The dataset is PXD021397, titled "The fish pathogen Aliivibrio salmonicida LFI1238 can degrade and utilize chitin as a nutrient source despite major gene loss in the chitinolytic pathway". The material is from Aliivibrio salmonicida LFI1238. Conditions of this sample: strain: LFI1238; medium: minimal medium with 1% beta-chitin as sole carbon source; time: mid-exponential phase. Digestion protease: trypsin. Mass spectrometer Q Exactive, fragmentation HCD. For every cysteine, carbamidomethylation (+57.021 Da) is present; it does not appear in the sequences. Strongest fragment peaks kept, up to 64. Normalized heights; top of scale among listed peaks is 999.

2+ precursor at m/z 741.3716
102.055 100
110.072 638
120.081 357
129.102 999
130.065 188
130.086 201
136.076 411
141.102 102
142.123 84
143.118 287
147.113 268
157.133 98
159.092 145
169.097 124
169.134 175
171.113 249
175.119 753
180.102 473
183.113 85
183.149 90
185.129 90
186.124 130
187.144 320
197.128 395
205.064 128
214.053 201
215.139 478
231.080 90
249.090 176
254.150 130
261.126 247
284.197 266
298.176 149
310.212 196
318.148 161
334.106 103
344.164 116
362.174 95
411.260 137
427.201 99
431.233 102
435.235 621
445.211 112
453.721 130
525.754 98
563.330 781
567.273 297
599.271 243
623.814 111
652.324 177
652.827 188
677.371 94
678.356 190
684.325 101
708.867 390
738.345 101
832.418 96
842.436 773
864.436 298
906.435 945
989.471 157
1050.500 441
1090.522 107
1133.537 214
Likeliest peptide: LGIM[Oxidation]GEWDKPYR via the M+1 peak
Estimated confidence: 90%
Alternatives: nothing close
Modified residues: oxidation on M4
Precursor neutral mass: 1480.729 Da (M+1 peak)
Residues the ladder does not order: G5-E6, P10-Y11
Peak labels:
mz,ion
102.055,imm. E
136.076,imm. Y
143.118,a2
159.092,imm. W
171.113,b2
175.119,y1
284.197,b3
318.148,internal GIM[Oxidation]
334.106,internal M[Oxidation]GE
431.233,b4
435.235,y3
525.754,y8++
563.330,y4
567.273,y9-CH4SO++
599.271,y9++
652.324,y11-CH4SO++
652.827,y11-CH4SO++ isotope
678.356,y5
684.325,y11++
708.867,precursor-CH4SO++
864.436,y6
1050.500,y8
1133.537,y9-CH4SO